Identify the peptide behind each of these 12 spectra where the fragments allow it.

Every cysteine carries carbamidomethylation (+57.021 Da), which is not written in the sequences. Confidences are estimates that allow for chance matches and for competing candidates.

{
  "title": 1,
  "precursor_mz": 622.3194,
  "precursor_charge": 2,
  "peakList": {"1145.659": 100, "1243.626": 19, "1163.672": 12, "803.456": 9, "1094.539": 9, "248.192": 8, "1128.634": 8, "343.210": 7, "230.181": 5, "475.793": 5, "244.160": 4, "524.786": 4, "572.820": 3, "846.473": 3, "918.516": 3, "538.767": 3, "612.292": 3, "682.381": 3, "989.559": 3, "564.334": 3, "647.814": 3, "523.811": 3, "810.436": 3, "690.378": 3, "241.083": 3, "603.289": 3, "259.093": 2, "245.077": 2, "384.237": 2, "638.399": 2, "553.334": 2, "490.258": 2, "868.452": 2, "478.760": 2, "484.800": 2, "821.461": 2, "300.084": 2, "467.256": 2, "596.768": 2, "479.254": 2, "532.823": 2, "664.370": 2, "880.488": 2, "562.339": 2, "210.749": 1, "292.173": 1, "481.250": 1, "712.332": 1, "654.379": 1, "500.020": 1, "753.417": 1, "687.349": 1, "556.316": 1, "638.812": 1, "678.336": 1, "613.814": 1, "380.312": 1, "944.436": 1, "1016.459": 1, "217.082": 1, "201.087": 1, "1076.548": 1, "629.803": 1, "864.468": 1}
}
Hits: unidentified

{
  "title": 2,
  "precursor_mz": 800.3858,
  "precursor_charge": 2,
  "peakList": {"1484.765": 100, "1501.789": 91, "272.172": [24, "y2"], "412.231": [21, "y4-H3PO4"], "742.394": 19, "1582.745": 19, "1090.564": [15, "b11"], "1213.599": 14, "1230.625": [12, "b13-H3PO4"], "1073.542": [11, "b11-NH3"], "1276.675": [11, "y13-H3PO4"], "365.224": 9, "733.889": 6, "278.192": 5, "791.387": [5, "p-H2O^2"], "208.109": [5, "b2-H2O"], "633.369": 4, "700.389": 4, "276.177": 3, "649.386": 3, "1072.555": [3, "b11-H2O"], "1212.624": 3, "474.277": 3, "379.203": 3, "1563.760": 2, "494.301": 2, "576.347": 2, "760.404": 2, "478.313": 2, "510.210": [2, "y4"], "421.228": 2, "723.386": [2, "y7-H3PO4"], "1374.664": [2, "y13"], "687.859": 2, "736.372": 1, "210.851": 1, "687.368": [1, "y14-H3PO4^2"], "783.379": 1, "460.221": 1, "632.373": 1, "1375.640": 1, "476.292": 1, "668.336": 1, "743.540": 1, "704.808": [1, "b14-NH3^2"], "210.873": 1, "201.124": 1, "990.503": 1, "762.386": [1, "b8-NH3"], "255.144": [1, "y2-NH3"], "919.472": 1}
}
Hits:
- QPPTAAGRPVDAS(ph)PR (90%)
Modified residues: phosphorylation on S13 | Precursor error: +0.3 ppm | Matched intensity: 27%

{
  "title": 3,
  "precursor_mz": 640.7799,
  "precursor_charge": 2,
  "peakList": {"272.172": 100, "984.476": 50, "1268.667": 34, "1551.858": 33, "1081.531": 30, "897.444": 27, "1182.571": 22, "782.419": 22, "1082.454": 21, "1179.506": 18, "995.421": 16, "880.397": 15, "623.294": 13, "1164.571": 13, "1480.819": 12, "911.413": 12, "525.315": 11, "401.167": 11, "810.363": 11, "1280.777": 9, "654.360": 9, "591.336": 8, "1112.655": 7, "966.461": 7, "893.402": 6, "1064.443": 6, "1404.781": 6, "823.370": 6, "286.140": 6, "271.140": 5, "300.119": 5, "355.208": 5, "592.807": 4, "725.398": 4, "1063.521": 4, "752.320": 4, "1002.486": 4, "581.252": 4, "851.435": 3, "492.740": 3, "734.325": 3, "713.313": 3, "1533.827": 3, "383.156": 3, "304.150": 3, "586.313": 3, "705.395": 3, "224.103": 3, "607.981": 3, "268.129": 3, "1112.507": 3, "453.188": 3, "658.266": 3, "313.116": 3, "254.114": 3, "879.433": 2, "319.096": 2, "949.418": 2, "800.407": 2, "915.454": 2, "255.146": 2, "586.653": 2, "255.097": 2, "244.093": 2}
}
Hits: no peptide assigned

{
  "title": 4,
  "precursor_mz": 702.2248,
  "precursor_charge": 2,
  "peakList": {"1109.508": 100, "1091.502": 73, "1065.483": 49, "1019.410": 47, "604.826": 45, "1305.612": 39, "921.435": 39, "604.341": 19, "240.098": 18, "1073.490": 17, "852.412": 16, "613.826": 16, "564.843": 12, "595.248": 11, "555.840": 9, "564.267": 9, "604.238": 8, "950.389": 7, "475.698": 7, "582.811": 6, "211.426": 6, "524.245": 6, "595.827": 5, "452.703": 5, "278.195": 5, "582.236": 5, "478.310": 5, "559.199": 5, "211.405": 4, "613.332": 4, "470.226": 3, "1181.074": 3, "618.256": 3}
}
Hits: unknown

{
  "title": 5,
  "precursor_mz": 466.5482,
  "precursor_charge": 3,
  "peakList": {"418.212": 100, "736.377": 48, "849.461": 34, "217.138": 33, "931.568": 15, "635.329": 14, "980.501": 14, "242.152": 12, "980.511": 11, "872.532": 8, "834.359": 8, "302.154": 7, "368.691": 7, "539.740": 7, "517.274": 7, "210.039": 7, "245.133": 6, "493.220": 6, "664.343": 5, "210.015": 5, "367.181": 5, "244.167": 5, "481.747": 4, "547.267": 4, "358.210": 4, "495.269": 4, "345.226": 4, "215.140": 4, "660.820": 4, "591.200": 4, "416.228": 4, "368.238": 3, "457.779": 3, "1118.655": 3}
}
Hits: none found

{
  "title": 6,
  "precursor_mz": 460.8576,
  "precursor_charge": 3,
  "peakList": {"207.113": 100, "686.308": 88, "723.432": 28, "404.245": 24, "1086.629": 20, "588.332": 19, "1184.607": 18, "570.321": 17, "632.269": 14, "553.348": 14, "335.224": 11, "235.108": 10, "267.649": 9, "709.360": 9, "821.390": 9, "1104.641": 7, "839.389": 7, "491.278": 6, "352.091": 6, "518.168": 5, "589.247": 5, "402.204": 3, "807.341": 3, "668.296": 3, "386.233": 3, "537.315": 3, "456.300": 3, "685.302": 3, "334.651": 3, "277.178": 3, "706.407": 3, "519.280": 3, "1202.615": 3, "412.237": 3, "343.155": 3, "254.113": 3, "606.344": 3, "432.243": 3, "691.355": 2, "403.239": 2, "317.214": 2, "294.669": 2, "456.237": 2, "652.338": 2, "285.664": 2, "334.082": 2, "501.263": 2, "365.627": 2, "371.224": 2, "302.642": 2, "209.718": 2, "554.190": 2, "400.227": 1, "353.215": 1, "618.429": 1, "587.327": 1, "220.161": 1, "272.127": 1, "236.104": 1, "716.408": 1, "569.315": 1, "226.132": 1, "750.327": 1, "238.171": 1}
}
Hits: no reliable match

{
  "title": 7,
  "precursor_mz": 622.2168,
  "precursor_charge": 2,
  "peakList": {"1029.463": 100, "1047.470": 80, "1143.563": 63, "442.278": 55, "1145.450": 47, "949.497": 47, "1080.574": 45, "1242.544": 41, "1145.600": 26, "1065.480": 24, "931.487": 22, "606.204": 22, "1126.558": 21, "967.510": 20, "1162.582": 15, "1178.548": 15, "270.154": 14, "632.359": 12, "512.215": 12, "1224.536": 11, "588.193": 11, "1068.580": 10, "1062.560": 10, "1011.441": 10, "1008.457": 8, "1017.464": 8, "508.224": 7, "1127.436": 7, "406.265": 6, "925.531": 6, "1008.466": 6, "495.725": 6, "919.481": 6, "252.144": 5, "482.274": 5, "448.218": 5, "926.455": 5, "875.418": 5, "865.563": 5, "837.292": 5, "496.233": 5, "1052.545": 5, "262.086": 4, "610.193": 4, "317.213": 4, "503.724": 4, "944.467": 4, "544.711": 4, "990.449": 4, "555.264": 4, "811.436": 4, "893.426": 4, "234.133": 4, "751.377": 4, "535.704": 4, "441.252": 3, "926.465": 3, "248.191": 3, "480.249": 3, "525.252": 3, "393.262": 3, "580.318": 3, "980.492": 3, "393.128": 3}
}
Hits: unknown

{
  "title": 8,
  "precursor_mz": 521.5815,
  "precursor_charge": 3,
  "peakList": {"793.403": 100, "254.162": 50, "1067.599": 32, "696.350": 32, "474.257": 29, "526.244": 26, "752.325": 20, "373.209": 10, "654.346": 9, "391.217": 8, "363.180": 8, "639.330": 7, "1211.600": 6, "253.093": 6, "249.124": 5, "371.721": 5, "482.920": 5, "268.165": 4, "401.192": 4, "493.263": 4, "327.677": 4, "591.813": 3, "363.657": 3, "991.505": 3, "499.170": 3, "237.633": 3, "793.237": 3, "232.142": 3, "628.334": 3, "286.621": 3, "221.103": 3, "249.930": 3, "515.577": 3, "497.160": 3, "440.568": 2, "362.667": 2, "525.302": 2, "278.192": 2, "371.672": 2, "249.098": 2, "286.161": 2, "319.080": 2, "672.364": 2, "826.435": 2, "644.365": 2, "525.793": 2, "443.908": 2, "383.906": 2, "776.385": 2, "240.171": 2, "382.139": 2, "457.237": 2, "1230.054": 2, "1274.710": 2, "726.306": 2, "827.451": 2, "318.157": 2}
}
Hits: none found

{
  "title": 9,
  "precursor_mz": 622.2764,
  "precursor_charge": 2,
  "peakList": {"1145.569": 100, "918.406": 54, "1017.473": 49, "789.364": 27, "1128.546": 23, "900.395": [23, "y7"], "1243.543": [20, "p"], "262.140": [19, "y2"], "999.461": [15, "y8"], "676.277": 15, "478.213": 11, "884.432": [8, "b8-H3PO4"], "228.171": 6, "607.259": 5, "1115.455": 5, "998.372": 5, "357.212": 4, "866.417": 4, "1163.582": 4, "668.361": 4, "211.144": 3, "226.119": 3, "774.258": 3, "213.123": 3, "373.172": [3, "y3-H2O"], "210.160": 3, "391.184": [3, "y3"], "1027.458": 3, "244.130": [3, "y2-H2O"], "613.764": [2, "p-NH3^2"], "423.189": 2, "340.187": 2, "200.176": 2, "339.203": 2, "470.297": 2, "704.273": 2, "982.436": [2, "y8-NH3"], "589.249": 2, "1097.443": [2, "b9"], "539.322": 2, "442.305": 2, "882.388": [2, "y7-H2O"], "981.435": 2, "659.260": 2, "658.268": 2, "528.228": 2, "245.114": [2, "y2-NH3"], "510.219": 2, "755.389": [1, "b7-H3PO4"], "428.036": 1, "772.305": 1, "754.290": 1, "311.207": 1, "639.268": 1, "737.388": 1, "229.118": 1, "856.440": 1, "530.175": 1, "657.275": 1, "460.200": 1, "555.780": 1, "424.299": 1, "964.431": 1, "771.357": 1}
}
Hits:
- EDVT(ph)SKLEDK (25%)
- EDVTS(ph)KLDEK (5%)

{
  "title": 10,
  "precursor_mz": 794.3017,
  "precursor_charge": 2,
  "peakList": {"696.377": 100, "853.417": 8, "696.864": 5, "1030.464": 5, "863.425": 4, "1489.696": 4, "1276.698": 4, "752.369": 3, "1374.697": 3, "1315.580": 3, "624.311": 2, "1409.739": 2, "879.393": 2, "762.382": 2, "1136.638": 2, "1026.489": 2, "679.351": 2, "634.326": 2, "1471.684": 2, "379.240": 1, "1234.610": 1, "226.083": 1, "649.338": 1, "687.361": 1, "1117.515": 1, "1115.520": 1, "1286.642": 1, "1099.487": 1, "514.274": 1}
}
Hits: unknown

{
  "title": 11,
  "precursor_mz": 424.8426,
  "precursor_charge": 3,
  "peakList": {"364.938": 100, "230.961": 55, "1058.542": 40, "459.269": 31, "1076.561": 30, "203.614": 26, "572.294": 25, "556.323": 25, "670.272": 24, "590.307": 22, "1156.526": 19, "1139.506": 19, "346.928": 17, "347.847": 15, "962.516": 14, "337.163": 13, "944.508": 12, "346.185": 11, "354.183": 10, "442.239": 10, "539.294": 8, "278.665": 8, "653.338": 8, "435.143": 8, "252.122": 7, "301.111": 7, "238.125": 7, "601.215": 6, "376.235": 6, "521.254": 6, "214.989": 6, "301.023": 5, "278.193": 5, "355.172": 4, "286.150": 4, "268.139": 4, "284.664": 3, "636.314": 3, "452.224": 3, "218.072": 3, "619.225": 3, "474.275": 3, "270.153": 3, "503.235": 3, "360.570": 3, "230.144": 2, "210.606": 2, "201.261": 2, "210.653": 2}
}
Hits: none found

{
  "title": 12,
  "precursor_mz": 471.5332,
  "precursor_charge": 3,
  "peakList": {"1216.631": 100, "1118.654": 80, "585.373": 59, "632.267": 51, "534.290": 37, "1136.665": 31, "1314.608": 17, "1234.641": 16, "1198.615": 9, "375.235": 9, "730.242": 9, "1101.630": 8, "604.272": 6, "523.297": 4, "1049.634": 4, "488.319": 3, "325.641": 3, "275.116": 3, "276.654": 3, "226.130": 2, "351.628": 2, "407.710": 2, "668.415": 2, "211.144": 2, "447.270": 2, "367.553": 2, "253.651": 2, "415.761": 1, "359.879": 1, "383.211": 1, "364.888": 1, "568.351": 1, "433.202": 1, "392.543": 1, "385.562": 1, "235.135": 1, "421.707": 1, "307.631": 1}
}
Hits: unidentified

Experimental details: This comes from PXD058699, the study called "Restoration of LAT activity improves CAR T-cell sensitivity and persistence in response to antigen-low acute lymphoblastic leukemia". The sample material stems from Homo sapiens. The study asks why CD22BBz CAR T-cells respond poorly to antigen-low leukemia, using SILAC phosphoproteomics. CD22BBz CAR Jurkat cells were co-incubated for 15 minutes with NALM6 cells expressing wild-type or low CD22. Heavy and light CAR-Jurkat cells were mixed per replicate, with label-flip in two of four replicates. Proteins were proteolysed with trypsin. Instrument | Q Exactive HF-X. Peaks come from MaxQuant's processed lists, in which most multiply charged fragments are given as 1+.